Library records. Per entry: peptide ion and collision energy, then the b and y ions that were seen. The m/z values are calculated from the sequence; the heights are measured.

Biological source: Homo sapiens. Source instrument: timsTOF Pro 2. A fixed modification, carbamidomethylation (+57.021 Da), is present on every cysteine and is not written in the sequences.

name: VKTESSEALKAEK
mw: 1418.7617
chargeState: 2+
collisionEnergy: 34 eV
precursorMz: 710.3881
mz: [945.489, 875.483, 1091.558, 475.287, 659.409, 962.515, 545.293, 632.325, 1192.606, 788.451, 761.368]
y: [100, 74, 73, 63, 56, 45, 38, 28, 25, 12, 10]
ion: ["b9", "y8", "y10", "y4", "y6", "y9", "b5", "b6", "y11", "y7", "b7"]

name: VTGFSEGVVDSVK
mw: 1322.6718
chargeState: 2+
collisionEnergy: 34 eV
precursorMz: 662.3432
mz: [919.473, 1123.563, 405.213, 703.398, 547.309, 832.441, 777.378, 646.377, 448.240, 492.245, 678.309, 621.288, 1224.611, 1066.542, 1078.505]
y: [100, 75, 62, 57, 52, 45, 38, 37, 35, 33, 28, 25, 21, 17, 14]
ion: ["y9", "y11", "b4", "y7", "y5", "y8", "b8", "y6", "y4", "b5", "b7", "b6", "y12", "y10", "b11"]

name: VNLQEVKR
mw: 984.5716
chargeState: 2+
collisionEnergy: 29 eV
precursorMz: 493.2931
mz: [772.468, 659.383, 214.119, 886.510, 402.282, 327.203, 303.214, 811.467, 683.372, 531.325]
y: [100, 73, 60, 44, 38, 37, 35, 29, 27, 21]
ion: ["y6", "y5", "b2", "y7", "y3", "b3", "y2", "b7", "b6", "y4"]

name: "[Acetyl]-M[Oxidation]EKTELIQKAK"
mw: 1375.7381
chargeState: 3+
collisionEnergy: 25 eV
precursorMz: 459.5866
mz: [677.281, 790.365, 474.303, 529.832, 587.388, 594.353, 346.245, 700.472, 615.824, 350.739, 294.197, 319.096, 465.785, 447.191, 548.238, 829.514, 930.562, 903.449, 1031.508]
y: [100, 86, 66, 48, 46, 35, 30, 22, 20, 20, 19, 19, 16, 13, 12, 11, 7, 6, 6]
ion: ["b5", "b6", "y4", "y9²⁺", "y5", "y10²⁺", "y3", "y6", "b10²⁺", "y6²⁺", "y5²⁺", "b2", "y8²⁺", "b3", "b4", "y7", "y8", "b7", "b8"]

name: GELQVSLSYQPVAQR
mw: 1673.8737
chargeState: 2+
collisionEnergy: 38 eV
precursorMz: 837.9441
mz: [861.458, 570.336, 1148.606, 527.282, 428.214, 614.314, 1105.552, 300.155, 303.178, 698.394, 1375.733, 374.215, 948.490, 1061.574, 977.494, 1488.817, 473.283, 1301.674, 1247.674, 814.430, 727.398]
y: [100, 65, 54, 51, 49, 39, 36, 35, 35, 35, 35, 34, 34, 34, 28, 28, 20, 18, 17, 14, 13]
ion: ["y7", "y5", "y10", "b5", "b4", "b6", "b10", "b3", "y2", "y6", "y12", "y3", "y8", "y9", "b9", "y13", "y4", "b12", "y11", "b8", "b7"]

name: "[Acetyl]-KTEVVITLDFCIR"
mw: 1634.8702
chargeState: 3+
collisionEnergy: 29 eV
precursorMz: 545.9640
mz: [272.160, 500.271, 568.810, 595.302, 618.344, 519.276, 682.866, 288.203, 401.203, 823.413, 1037.545, 712.424, 1136.613, 462.734, 674.844, 924.461, 412.210]
y: [100, 30, 27, 26, 23, 21, 20, 16, 16, 14, 10, 8, 8, 6, 6, 4, 4]
ion: ["b2", "b4", "y9²⁺", "y4", "y10²⁺", "y8²⁺", "y11²⁺", "y2", "b3", "y6", "y8", "b6", "y9", "y7²⁺", "b11²⁺", "y7", "y6²⁺"]

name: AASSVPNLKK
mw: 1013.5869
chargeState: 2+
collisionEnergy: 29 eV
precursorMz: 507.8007
mz: [599.388, 872.520, 785.488, 698.456, 943.557, 868.489, 275.208, 502.335, 388.292, 317.146, 230.114, 740.394, 416.214]
y: [100, 40, 17, 13, 11, 10, 9, 9, 8, 7, 6, 6, 5]
ion: ["y5", "y8", "y7", "y6", "y9", "b9", "y2", "y4", "y3", "b4", "b3", "b8", "b5"]

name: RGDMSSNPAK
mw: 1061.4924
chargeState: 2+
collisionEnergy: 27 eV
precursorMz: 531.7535
mz: [748.304, 329.157, 634.261, 603.310, 547.229, 734.350, 315.203, 916.394]
y: [100, 72, 59, 58, 50, 44, 32, 28]
ion: ["b7", "b3", "b6", "y6", "b5", "y7", "y3", "b9"]

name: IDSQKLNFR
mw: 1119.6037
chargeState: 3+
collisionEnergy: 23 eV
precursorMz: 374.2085
mz: [504.267, 677.409, 549.314, 339.208, 436.230, 805.468, 322.187, 572.304, 446.754, 444.209, 892.500]
y: [100, 94, 87, 43, 30, 27, 22, 19, 17, 3, 3]
ion: ["y8²⁺", "y5", "y4", "y5²⁺", "y3", "y6", "y2", "b5", "y7²⁺", "b4", "y7"]

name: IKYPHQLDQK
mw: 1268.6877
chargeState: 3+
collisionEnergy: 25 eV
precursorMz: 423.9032
mz: [384.704, 433.230, 384.214, 865.453, 514.762, 768.400, 275.171, 578.809, 405.250, 498.269, 503.282, 631.341, 390.198]
y: [100, 80, 62, 58, 51, 49, 41, 40, 33, 32, 18, 17, 7]
ion: ["y6²⁺", "y7²⁺", "b6²⁺", "y7", "y8²⁺", "y6", "y2", "y9²⁺", "b3", "b8²⁺", "y4", "y5", "y3"]

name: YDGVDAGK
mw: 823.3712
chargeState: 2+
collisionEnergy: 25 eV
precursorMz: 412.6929
mz: [661.315, 275.171, 546.288, 204.134, 279.098, 336.119, 390.198, 489.267, 550.214]
y: [100, 44, 39, 29, 24, 21, 17, 17, 14]
ion: ["y7", "y3", "y6", "y2", "b2", "b3", "y4", "y5", "b5"]

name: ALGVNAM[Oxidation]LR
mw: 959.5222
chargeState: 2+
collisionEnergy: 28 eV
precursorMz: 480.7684
mz: [776.408, 620.318, 719.387, 506.276, 242.150, 288.203, 673.334, 435.238, 889.492, 526.298, 786.418, 341.218, 455.261]
y: [100, 55, 16, 15, 5, 4, 4, 4, 3, 3, 3, 3, 2]
ion: ["y7", "y5", "y6", "y4", "b3", "y2", "b7", "y3", "y8", "b6", "b8", "b4", "b5"]

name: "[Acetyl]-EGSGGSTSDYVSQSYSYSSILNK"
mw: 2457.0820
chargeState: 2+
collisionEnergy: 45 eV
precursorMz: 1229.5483
mz: [430.157, 1074.547, 574.356, 824.451, 1376.669, 1638.801, 1169.459]
y: [100, 99, 64, 56, 50, 36, 14]
ion: ["b5", "y9", "y5", "y7", "y12", "y14", "b12"]